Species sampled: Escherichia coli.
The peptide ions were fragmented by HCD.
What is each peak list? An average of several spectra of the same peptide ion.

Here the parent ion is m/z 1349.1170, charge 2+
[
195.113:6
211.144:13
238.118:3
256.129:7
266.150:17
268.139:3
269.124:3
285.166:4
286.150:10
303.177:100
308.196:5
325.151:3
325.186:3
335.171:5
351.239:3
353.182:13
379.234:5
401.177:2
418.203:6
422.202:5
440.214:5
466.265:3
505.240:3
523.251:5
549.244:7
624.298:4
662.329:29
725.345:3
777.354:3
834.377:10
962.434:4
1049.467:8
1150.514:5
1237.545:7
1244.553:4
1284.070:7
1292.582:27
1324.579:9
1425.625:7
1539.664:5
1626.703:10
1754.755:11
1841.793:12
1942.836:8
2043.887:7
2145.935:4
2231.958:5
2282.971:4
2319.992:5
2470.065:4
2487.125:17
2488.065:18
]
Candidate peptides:
- LPPASSTTTSGASNTSSTSQGDIMDQR | 0.99
PTMs: none
Molecular formula: C106H177N33O47S
Monoisotopic mass: 2696.2195 Da
Intensity explained: 82%
Residues whose order the peaks leave open: S6-T7, G11-A12, Q26-R27
Peak identities: 195.113 -> internal PP, 211.144 -> b2, 238.118 -> internal PAS-H2O, 256.129 -> internal PAS, 266.150 -> internal PPA, 285.166 -> y2-H2O, 286.150 -> y2-NH3, 303.177 -> y2, 308.196 -> b3, 351.239 -> a4, 353.182 -> internal PPAS, 379.234 -> b4, 401.177 -> y3-NH3, 418.203 -> y3, 440.214 -> internal PPASS, 466.265 -> b5, 549.244 -> y4, 662.329 -> y5, 777.354 -> y6, 834.377 -> y7, 962.434 -> y8, 1049.467 -> y9, 1150.514 -> y10, 1237.545 -> y11, 1284.070 -> y26-NH3^2+, 1292.582 -> y26^2+, 1324.579 -> y12, 1425.625 -> y13, 1539.664 -> y14, 1626.703 -> y15, 1754.755 -> y17, 1841.793 -> y18, 1942.836 -> y19, 2043.887 -> y20, 2231.958 -> y22, 2470.065 -> y25-NH3